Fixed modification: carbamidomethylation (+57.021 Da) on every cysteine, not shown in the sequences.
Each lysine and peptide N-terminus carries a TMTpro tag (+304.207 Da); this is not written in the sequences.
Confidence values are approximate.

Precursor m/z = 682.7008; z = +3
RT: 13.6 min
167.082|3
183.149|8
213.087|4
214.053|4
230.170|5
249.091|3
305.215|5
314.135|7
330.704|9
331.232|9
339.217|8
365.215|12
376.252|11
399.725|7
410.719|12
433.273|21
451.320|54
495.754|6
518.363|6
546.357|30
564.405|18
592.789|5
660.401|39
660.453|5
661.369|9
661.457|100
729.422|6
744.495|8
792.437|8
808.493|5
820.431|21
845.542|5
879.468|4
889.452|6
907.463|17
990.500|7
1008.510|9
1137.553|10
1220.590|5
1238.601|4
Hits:
1. AGLNCSTETM[+15.9949]PIK | 0.99
Mods: oxidation on M10 | Elemental formula: C74[13C]14H150N18[15N]4O28S2 | Calculated monoisotopic mass: 2045.0782 Da | Mass error: +1.1 ppm | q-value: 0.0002 | From protein: Eukaryotic translation initiation factor 2 subunit 1 (Eif2s1, Q6ZWX6) | Protein positions: 214-226 | Organism: Mus musculus | Measured neutral mass: 2045.081 Da | Order not shown by the fragments: none
Ions assigned:
ion	m/z
int. TM[+15.9949]	249.091
intact tag	305.215
y3++	331.232
b1+	376.252
b2+	433.273
y1+	451.320
a3+	518.363
b3+	546.357
y2+	564.405
b4+	660.401
precursor-CH4SO+++	661.369
y3+	661.457
y4-CH4SO+	744.495
a5+	792.437
y4+	808.493
b5+	820.431
y5-CH4SO+	845.542
a6+	879.468
b6-H2O+	889.452
b6+	907.463
b7-H2O+	990.500
b7+	1008.510
b8+	1137.553
b9-H2O+	1220.590
b9+	1238.601

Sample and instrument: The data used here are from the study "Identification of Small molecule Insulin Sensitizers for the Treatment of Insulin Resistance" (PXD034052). This one is from Mus musculus. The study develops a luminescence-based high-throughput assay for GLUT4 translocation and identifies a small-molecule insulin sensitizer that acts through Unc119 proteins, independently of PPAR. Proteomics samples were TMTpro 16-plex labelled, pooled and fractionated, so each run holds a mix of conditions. Recorded for this sample: multiplex: pooled TMTpro-16plex channels of mixed experimental conditions. Cleavage enzyme: trypsin. Instrument and fragmentation method: Orbitrap Eclipse, HCD.